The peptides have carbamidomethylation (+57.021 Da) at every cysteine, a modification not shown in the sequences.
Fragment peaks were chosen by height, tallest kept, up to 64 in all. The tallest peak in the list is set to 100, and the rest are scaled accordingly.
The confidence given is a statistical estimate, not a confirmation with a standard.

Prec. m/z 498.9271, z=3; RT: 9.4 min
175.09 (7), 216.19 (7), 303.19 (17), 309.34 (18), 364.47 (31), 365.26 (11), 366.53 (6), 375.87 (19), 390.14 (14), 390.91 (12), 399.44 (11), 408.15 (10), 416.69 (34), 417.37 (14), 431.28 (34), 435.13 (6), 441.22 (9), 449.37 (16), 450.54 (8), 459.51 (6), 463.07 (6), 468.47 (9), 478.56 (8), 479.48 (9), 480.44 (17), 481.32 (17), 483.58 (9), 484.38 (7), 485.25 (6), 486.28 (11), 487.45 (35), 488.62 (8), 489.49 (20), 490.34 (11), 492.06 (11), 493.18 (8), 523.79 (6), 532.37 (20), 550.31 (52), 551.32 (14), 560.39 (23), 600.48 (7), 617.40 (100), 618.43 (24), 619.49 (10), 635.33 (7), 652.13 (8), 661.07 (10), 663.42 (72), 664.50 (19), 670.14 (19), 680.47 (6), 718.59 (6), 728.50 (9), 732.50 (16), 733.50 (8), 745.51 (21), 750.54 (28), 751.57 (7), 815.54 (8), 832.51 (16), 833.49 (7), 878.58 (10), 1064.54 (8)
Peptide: RYETLSQGEKQR (confident, 99%)
Elemental formula: C62H103N21O22 | Precursor mass error: +0.5 ppm | Matched intensity: 63% | Bond coverage: 9 of 11 | Protein's organism: Bacillus subtilis | Observed mass: 1493.759 Da | Order not fixed by the main ion series: Y2-E3, K10-Q11
Peak assignments: {"y1": 175.09, "y3": 431.28, "y4": 560.39, "y5": 617.40, "y5++": 309.34, "y6": 745.51, "y7": 832.51, "y7++": 416.69, "y11++": 670.14, "b3": 449.37, "b4": 550.31, "b5": 663.42, "b6": 750.54, "b6++": 375.87, "b7": 878.58, "b8++": 468.47, "b9": 1064.54, "y6-H2O++": 364.47, "y7-NH3": 815.54, "b4-H2O": 532.37, "y2 or b2-NH3": 303.19, "b11++ or y11-H2O++": 661.07, "b4 isotope": 551.32, "y5 isotope": 618.43, "b5 isotope": 664.50, "b6 isotope": 751.57, "y7 isotope": 833.49}

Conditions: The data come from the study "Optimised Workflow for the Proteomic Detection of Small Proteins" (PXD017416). Species sampled: Bacillus subtilis subsp. subtilis str. 168. Peptides were generated by digestion with trypsin. Fragmentation was done with CID. Fragment tolerance: 0.5 m/z.